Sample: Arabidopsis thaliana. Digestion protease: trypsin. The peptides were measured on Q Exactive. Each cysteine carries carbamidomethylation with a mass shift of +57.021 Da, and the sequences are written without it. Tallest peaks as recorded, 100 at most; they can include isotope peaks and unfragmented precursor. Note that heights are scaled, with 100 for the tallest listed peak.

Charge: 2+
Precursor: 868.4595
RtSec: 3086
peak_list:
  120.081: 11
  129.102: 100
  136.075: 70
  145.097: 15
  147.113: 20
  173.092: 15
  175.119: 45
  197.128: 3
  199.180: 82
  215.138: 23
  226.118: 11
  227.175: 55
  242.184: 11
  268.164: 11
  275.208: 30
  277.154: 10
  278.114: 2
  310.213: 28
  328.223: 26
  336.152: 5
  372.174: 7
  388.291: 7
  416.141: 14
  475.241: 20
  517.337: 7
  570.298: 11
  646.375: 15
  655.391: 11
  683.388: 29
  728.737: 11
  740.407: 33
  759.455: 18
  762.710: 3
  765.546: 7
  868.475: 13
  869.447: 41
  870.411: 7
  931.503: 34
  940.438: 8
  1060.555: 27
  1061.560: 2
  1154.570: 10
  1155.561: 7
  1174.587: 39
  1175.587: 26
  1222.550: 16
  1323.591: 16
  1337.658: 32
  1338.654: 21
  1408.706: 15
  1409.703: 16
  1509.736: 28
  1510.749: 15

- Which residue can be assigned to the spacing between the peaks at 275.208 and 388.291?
  The separation is 113.083, consistent with leucine or isoleucine (L/I) at residue mass 113.084.

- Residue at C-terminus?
  K, lysine.

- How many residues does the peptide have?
  Length: 15 residues.

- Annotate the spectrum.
  147.113	y1
275.208	y2
388.291	y3
517.337	y4
646.375	y5
759.455	y6
931.503	y8
1060.555	y9
1174.587	y10
1337.658	y11
1408.706	y12
1509.736	y13
227.175	b2
328.223	b3
129.102	y1-H2O
310.213	b3-H2O
199.180	a2
145.097	internal-TA-CO
173.092	internal-TA
197.128	internal-LT-H2O
215.138	internal-LT
242.184	internal-IK
278.114	internal-YN
372.174	internal-IEE
416.141	internal-NEGD
136.075	imm(Y)
1061.560	y9+i
1175.587	y10+i
1338.654	y11+i
1409.703	y12+i
1510.749	y13+i

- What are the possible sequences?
  LLTAYNEGDIEEIKK
Confidence: 0.99
Competing matches: -
Probable co-eluting peptide: ARDNLLGPQANQTSSGSSNIDNWR [z=3] - y1 175.119, y3 475.241, b5 570.298, b7 740.407, y11 1222.550, y12 1323.591